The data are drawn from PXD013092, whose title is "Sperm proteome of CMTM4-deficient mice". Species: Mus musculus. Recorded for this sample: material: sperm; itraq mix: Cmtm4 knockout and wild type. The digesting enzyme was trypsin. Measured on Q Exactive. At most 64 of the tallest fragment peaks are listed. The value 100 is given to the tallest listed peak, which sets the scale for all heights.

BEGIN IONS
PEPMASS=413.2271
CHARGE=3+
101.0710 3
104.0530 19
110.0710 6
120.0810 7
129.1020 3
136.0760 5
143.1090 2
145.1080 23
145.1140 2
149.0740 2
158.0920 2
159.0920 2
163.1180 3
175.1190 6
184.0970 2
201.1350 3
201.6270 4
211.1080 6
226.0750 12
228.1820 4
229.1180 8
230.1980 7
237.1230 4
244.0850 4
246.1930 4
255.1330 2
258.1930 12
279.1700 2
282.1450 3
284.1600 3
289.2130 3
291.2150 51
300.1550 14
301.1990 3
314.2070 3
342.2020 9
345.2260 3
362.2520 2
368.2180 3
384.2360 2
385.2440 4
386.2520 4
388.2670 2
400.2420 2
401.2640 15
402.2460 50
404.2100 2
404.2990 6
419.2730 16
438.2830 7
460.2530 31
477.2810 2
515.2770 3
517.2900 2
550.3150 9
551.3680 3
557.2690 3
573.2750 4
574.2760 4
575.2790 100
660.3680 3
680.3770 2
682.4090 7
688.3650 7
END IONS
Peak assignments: 291.2150 = y1 | 419.2730 = y2 | 550.3150 = y3 | 258.1930 = b1 | 345.2260 = b2 | 460.2530 = b3 | 575.2790 = b4 | 688.3650 = b5 | 401.2640 = y2-H2O | 402.2460 = y2-NH3 | 201.6270 = y2-NH3++ | 557.2690 = b4-H2O | 230.1980 = a1 | 660.3680 = a5 | 229.1180 = internal DL | 101.0710 = Q immonium | 104.0530 = M immonium | 145.1080 = intact tag
Peptide: [iTRAQ4plex]-ISDDLMQK[iTRAQ4plex]
P(correct): 99%
Calculated monoisotopic mass: 1236.6628 Da
Share of listed intensity explained: 67%
Cleavages seen: 7 of 7
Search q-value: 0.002
Observed mass: 1236.659 Da
Order taken from the database: none